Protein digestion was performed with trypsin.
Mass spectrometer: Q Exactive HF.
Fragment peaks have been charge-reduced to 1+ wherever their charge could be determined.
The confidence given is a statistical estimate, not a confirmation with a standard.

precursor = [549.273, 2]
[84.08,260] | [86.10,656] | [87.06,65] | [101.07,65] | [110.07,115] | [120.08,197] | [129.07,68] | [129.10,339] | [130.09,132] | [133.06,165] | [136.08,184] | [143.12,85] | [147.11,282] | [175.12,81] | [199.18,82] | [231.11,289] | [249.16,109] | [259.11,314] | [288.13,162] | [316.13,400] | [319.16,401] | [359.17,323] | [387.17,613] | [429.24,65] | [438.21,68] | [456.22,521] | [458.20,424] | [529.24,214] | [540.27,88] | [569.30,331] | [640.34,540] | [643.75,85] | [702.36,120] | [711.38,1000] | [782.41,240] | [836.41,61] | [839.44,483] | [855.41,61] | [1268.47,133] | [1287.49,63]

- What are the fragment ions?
  147.11  y1+ +K
319.16  y3+ +GD
456.22  y4+ +H
569.30  y5+ +I
640.34  y6+ +A
711.38  y7+ +A
782.41  y8+ +A
839.44  y9+ +G
259.11  b2+ +(pyro)-QF
316.13  b3+ +G
387.17  b4+ +A
458.20  b5+ +A
529.24  b6+ +A
836.41  b9+ +IHG
129.10  y1-H2O+
130.09  y1-NH3+
438.21  y4-H2O+
231.11  a2+
288.13  a3+
359.17  a4+
540.27  precursor-H2O++
129.07  int(GA)
84.08  immonium K-NH3
86.10  immonium L/I
101.07  immonium Q
110.07  immonium H
120.08  immonium F

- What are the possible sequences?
  (pyro)-QFGAAAIHGDK, probability 0.99

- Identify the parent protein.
  DEAD-box ATP-dependent RNA helicase 14 (RH14, Q8H136), residues 426 to 436; number of other genes with the same peptide: 3.

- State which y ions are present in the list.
  y1, y3, y4, y5, y6, y7, y8 and y9.